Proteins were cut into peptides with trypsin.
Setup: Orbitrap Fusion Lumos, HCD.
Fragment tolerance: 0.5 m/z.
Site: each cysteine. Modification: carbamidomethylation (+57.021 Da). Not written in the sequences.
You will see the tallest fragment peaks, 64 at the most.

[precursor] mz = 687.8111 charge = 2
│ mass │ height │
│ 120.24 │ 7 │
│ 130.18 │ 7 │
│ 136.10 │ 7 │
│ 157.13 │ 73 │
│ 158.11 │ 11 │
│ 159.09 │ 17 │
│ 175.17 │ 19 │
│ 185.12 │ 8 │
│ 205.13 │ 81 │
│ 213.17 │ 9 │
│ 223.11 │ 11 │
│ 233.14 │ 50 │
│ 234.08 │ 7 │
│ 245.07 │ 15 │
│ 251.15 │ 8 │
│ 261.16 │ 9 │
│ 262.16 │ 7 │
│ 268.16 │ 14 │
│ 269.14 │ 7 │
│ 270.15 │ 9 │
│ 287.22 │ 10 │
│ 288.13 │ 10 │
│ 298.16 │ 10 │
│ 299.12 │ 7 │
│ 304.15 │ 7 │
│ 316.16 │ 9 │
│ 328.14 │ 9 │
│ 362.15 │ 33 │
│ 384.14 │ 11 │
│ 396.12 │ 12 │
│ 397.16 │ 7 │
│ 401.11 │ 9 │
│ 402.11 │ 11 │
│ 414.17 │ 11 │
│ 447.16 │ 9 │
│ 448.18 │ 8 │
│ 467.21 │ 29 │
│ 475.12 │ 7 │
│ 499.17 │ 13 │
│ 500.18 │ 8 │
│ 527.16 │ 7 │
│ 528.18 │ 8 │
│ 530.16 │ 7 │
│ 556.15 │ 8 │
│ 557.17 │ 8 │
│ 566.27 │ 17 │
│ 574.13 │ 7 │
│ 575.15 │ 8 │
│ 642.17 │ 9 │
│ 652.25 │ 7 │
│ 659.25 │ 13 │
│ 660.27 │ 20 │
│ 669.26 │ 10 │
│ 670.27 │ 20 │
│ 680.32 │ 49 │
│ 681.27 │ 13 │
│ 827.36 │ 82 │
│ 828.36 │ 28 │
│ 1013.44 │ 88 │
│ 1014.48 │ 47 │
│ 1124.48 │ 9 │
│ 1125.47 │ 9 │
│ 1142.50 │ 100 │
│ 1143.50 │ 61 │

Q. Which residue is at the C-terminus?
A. That is arginine (R).

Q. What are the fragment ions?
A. [(175.17, "y1 +R"), (304.15, "y2 +E"), (467.21, "y3 +Y"), (566.27, "y4 +V"), (680.32, "y5 +N"), (827.36, "y6 +F"), (414.17, "y6++"), (1013.44, "y7 +W"), (1142.50, "y8 +E"), (233.14, "b2 +TM"), (362.15, "b3 +E"), (157.13, "y1-H2O"), (287.22, "y2-NH3"), (1124.48, "y8-H2O"), (530.16, "b4-H2O"), (205.13, "a2"), (120.24, "imm(F)"), (136.10, "imm(Y)"), (159.09, "imm(W)"), (681.27, "y5 13C"), (828.36, "y6 13C"), (1014.48, "y7 13C"), (1143.50, "y8 13C")]

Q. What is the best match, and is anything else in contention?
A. TMEWFNVYER - very high, 99%

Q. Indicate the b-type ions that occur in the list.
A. b2 and b3.

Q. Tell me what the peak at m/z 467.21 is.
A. It is y3 at m/z 467.21: the last 3 residues (YER), charge 1+.

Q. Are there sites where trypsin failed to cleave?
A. It has none.